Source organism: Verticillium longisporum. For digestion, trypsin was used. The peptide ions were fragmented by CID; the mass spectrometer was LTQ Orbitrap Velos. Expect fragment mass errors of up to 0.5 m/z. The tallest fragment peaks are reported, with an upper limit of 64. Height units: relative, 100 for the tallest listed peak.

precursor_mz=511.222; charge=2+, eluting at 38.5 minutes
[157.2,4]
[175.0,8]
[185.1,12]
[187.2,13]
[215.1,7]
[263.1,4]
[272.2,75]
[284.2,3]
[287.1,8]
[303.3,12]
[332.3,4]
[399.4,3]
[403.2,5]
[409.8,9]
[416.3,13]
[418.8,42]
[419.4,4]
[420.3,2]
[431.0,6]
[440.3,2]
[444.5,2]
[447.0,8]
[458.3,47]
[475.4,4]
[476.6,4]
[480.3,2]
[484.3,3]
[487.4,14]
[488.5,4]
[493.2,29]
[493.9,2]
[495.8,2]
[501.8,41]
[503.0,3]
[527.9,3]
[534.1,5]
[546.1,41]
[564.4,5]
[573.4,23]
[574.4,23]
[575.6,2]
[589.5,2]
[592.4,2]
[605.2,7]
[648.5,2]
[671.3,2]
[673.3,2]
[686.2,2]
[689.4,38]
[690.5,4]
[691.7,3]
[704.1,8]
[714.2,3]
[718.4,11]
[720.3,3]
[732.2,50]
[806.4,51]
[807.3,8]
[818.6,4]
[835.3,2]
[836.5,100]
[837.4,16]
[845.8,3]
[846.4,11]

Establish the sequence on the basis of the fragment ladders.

The precursor m/z of 511.222 at charge 2+ translates to a neutral mass of 1020.429 Da.

Starting from water plus a proton (19.018), the y series reads from the C-terminus:
y1 175.0: +156.0 = R
y2 272.2: +97.2 = P
y3 458.3: +186.1 = W
y4 573.4: +115.1 = D
y5 720.3: +146.9 = F
Going from the last y ion to the whole peptide (MH+): 301.1 = a gap that may be D + W (this step gives no order)

b series read N-terminus first; origin at a proton (1.007):
b 187.2: +186.2 = a gap that may be W, or A + D, or E + G, or S + V (this step gives no order)
b 564.4: +377.2 = a stretch that the mass alone does not identify
Between the last b ion and the whole peptide (MH+ - H2O): 439.0 = a stretch that the mass alone does not identify

Between the cleavages of b 187.2 and y 720.3, by the precursor mass: 114.9 = D

Putting the steps together: (186.2 Da)DFDWPR. This is not a full sequence.

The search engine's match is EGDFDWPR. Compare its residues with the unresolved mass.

186.2: EG, 186.064 by calculation
Peptide mass: 1020.430 Da (calculated).

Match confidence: confident
Identified fragments: {"y1-H2O": 157.2, "y1": 175.0, "b2": 187.2, "y2": 272.2, "b3-H2O": 284.2, "y4++": 287.1, "y3-H2O": 440.3, "y3": 458.3, "parent-H2O++": 501.8, "b5": 564.4, "y4": 573.4, "y5": 720.3, "b6-H2O": 732.2}